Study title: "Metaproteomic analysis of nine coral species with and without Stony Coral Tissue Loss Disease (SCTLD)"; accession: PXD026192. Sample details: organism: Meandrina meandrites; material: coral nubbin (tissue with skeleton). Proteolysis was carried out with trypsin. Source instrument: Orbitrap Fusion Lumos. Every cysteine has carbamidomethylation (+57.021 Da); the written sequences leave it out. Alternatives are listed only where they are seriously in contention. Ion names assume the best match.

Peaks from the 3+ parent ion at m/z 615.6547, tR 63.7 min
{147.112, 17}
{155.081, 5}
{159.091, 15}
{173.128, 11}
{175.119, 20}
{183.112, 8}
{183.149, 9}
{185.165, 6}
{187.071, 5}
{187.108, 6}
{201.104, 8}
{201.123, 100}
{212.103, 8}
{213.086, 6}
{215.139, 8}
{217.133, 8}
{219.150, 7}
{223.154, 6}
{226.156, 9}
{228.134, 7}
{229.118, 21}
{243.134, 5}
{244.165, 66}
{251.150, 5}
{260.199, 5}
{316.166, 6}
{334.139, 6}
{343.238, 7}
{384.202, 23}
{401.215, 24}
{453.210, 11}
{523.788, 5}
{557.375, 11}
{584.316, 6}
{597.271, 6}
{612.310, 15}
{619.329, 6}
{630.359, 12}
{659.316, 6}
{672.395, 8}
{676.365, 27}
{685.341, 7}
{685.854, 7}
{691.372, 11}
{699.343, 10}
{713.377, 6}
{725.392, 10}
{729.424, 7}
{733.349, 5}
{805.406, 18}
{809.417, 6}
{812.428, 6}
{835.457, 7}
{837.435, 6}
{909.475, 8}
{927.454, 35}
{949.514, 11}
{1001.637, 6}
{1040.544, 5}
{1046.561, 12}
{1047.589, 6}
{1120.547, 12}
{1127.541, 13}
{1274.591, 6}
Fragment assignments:
147.112,y1 +K
244.165,y2 +P
343.238,y3 +V
676.365,y6 +GEF
805.406,y7 +E
1120.547,y10 +SDI
685.854,y12 2+ +HI
229.118,b2 +DI
612.310,b5 +FVH
725.392,b6 +I
812.428,b7 +S
927.454,b8 +D
1040.544,b9 +I
226.156,y2-H2O
201.123,a2
584.316,a5
187.071,internal-EG
215.139,internal-IE-CO
223.154,internal-HI-CO
243.134,internal-IE
251.150,internal-HI
334.139,internal-GEF
384.202,internal-FVH
453.210,internal-HISD
Assignment: DIFVHISDIEGEFVPK
Certainty: confident
Next best: nothing close
Modifications: none; Elemental formula: C86H129N19O26; Calculated mass: 1843.9356 Da; Matched intensity: 56%; Backbone bonds with an ion: 11 of 15; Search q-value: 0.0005; Neutral mass: 1843.942 Da; Stretches of unproven order: D1-I2, F3-V4, G11-F13
Further peaks fit a co-eluting peptide: EELLAEIPNYDGLIVR [z=3] - y1 175.119, y5 557.375, b6 685.341, y8 949.514, y9 1046.561